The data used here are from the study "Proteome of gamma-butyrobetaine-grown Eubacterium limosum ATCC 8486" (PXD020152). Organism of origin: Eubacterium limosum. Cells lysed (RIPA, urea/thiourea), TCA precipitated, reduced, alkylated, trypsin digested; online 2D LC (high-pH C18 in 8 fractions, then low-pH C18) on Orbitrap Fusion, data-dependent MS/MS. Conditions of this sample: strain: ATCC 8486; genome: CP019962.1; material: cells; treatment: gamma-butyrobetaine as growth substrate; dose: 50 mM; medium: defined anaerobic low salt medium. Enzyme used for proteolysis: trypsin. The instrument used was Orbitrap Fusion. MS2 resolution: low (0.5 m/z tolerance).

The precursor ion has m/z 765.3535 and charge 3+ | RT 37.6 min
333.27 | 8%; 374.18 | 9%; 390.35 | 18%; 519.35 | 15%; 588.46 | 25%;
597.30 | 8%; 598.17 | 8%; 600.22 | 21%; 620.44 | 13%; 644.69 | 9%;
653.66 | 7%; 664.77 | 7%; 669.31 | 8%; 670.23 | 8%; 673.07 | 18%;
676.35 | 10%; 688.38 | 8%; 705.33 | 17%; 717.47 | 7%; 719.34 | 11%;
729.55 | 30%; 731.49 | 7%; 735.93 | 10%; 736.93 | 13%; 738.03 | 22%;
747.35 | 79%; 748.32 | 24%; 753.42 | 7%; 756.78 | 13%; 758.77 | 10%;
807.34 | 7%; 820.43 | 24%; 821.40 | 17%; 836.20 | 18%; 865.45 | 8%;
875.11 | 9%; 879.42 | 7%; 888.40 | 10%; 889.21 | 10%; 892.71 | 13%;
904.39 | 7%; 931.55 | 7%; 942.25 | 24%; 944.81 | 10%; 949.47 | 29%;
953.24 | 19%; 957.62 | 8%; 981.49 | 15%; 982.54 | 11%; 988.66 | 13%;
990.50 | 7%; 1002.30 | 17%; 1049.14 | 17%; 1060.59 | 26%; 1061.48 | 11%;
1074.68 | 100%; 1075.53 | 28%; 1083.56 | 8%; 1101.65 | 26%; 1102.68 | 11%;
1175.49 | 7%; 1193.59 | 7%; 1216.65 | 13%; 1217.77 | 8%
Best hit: YPIISIEDGLDEEDWEGWK
Estimated confidence: confident, 99%
Close rivals: none found
Mods: none
Formula: C105H148N22O36
Precursor mass error: -1.7 ppm
Intensity explained: 44%
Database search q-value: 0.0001
Protein's organism: Eubacterium limosum
Neutral mass: 2293.039 Da
Residues the ladder does not order: Y1-I3, S5-D8
Fragment matches: 333.27: y2; 390.35: y3; 519.35: y4; 705.33: y5; 820.43: y6; 949.47: y7; 1193.59: y9; 597.30: y9^2; 904.39: y15^2; 374.18: b3; 931.55: b8; 988.66: b9; 1101.65: b10; 1216.65: b11; 738.03: b13^2; 888.40: b15^2; 953.24: b16^2; 981.49: b17^2; 1074.68: b18^2; 688.38: y5-NH3; 1175.49: y9-H2O; 588.46: y9-H2O^2; 1083.56: b10-H2O; 879.42: b15-H2O^2; 1102.68: b10 M+1; 1217.77: b11 M+1